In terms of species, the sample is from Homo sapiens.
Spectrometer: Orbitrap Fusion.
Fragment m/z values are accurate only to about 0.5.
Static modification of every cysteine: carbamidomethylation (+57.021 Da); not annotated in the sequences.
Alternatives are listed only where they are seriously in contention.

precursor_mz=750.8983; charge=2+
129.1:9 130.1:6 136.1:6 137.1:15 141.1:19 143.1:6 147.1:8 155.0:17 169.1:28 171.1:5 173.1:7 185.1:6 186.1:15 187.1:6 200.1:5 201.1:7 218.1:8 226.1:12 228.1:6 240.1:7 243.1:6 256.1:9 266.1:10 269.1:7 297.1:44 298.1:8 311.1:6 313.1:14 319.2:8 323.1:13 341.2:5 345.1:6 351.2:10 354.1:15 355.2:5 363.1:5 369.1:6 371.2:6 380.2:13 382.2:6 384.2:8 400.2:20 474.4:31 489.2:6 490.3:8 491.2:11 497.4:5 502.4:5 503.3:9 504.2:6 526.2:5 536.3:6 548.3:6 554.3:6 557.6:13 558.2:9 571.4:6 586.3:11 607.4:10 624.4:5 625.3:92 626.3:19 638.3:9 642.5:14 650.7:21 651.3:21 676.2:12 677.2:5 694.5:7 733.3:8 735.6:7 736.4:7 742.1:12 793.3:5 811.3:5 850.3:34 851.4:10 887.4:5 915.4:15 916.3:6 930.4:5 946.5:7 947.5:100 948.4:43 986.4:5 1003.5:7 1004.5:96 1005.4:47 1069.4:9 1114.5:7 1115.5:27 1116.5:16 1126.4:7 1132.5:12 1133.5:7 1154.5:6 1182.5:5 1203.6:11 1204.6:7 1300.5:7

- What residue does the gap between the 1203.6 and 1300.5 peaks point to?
  The difference is 96.9, which corresponds to proline (P), residue mass 97.1.

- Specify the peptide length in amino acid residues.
  15 residues.

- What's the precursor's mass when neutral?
  Neutral mass = 2 × (m/z − 1.00728) = 1499.782 Da.

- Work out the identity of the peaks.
  155.0 (y1) | 226.1 (y2) | 313.1 (y3) | 400.2 (y4) | 625.3 (y6) | 850.3 (y8) | 947.5 (y9) | 474.4 (y9^2) | 1004.5 (y10) | 503.3 (y10^2) | 1132.5 (y11) | 1203.6 (y12) | 1300.5 (y13) | 201.1 (b2) | 298.1 (b3) | 369.1 (b4) | 554.3 (b6) | 651.3 (b7) | 137.1 (y1-18) | 382.2 (y4-18) | 930.4 (y9-17) | 986.4 (y10-18) | 1114.5 (y11-18) | 1115.5 (y11-17) | 351.2 (b4-18) | 536.3 (b6-18) | 173.1 (a2) | 341.2 (a4) | 526.2 (a6) | 742.1 (prec-18^2) | 626.3 (y6 M+1) | 851.4 (y8 M+1) | 948.4 (y9 M+1) | 1005.4 (y10 M+1) | 1116.5 (y11-17 M+1) | 1133.5 (y11 M+1) | 1204.6 (y12 M+1)

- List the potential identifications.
  LSPAQGPPQPQSSAK[+8.0142] (very strong)

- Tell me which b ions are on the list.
  b2, b3, b4, b6 and b7.

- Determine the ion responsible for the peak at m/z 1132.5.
  m/z 1132.5 represents y11, namely the last 11 residues (QGPPQPQSSAK), charge 1+.

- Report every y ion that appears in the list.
  y1, y2, y3, y4, y6, y8, y9, y10, y11, y12 and y13.

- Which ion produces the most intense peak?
  At m/z 947.5: y9, corresponding to the last 9 residues (PPQPQSSAK), charge 1+.